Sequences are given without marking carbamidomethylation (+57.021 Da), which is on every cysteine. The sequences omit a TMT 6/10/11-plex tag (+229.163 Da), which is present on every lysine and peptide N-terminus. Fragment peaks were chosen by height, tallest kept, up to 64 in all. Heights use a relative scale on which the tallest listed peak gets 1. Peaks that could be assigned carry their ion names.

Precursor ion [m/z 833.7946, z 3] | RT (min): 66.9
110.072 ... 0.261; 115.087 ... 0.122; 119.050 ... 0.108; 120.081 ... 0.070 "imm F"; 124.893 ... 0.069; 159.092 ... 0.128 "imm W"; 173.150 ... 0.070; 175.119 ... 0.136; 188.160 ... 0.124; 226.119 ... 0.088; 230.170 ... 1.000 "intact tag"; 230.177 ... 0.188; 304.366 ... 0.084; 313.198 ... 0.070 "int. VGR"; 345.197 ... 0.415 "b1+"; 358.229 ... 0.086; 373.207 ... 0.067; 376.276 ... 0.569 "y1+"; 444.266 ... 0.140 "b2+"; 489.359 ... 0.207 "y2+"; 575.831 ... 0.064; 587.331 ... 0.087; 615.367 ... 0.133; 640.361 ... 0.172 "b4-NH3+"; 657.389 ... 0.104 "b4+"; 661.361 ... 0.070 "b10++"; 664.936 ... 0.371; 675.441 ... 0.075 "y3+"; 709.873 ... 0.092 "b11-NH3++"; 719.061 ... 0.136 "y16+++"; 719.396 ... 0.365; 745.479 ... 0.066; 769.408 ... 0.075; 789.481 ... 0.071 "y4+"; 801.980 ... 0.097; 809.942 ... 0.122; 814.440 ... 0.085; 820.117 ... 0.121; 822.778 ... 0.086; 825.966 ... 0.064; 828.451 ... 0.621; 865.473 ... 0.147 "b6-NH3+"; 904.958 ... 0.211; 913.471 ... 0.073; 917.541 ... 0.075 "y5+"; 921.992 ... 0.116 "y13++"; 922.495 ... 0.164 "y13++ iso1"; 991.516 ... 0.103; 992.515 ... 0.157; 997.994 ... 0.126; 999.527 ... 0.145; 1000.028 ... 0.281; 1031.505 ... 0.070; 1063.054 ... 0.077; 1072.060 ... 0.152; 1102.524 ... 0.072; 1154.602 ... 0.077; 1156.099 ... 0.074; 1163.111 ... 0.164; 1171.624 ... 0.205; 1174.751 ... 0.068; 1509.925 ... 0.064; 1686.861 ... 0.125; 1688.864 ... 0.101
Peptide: DVGRPQPGRENFQNWLK, 99%
Modifications: only the fixed ones | Monoisotopic mass: 2498.3548 Da | Bond coverage: 9 of 16 | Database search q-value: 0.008 | Protein's organism: Homo sapiens | Precursor neutral mass: 2498.362 Da | Order not fixed by the main ion series: G3-R4, P5-E10, N11-F12

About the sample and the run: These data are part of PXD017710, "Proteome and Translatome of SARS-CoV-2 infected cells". Species: Homo sapiens. Cleaved with trypsin. MS2 spectra: HCD, acquired on Q Exactive HF.